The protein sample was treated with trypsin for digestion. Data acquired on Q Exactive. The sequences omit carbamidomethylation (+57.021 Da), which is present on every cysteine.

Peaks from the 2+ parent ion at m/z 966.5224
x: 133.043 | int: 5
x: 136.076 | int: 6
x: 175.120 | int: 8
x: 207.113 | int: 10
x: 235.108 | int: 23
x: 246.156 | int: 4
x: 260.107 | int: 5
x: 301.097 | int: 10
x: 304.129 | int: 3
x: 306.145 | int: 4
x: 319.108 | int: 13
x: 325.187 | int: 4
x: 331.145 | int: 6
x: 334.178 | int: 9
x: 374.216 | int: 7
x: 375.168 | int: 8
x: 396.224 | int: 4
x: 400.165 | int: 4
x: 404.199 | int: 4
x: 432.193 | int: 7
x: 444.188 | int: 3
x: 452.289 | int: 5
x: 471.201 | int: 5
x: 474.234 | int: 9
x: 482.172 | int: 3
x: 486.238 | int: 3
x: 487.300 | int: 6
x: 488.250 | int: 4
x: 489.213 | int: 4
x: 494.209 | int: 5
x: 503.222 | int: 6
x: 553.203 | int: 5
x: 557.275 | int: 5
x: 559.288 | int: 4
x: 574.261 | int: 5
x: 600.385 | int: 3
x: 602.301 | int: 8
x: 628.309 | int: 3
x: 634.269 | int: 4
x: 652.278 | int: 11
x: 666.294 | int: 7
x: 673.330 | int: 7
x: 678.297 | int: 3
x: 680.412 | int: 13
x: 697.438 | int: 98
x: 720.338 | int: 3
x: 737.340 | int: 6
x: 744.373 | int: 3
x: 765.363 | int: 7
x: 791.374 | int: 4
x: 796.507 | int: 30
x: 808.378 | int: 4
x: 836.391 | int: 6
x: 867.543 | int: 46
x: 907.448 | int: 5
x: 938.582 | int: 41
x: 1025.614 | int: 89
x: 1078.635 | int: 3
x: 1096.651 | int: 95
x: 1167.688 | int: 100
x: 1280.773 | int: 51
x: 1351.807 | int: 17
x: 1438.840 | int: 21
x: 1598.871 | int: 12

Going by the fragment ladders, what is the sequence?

A neutral mass of 1931.030 Da follows from the precursor at m/z 966.5224 with charge 2+.

Start at 19.018 (water plus a proton) and follow the y series from the C-terminus:
y1 175.120: +156.102 = R
y2 246.156: +71.036 = A
y3 374.216: +128.060 = Q
y4 487.300: +113.084 = L/I
y5 600.385: +113.085 = L/I
y6 697.438: +97.053 = P
y7 796.507: +99.069 = V
y8 867.543: +71.036 = A
y9 938.582: +71.039 = A
y10 1025.614: +87.032 = S
y11 1096.651: +71.037 = A
y12 1167.688: +71.037 = A
y13 1280.773: +113.085 = L/I
y14 1351.807: +71.034 = A
y15 1438.840: +87.033 = S
y16 1598.871: +160.031 = C(+57.02)
Difference between MH+ and the last y ion: 333.17 = a gap consistent with F + W

b fragments, read from the N-terminus, starting with one proton (1.007):
b2 235.108: +234.101 = a gap consistent with A + Y, or F + S, or H + P
b3 334.178: +99.070 = V
b4 494.209: +160.031 = C(+57.02)
b6 652.278: +158.069 = a gap consistent with A + S, or G + T
b7 765.363: +113.085 = L/I

Putting the steps together: <gap 234.101>VCSALAASAAVPLLQAR. This is not a full sequence. L = Leu or Ile.

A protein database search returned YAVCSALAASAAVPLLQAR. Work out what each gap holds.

Gap 234.101 -> YA (234.100)
Total: 1931.030 Da calculated, 1931.030 Da from the precursor.

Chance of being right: 99%
What each peak is:
  133.043 immonium C(cam)
  136.076 immonium Y
  175.120 y1+
  207.113 a2+
  235.108 b2+
  246.156 y2+
  260.107 int VC
  301.097 int CSA-H2O
  319.108 int CSA
  331.145 int AVC
  334.178 b3+
  374.216 y3+
  432.193 int CSAL
  452.289 int PLLQ
  487.300 y4+
  494.209 b4+
  600.385 y5+
  634.269 b6-H2O+
  652.278 b6+
  680.412 y6-NH3+
  697.438 y6+
  765.363 b7+
  796.507 y7+
  867.543 y8+
  938.582 y9+
  1025.614 y10+
  1078.635 y11-H2O+
  1096.651 y11+
  1167.688 y12+
  1280.773 y13+
  1351.807 y14+
  1438.840 y15+
  1598.871 y16+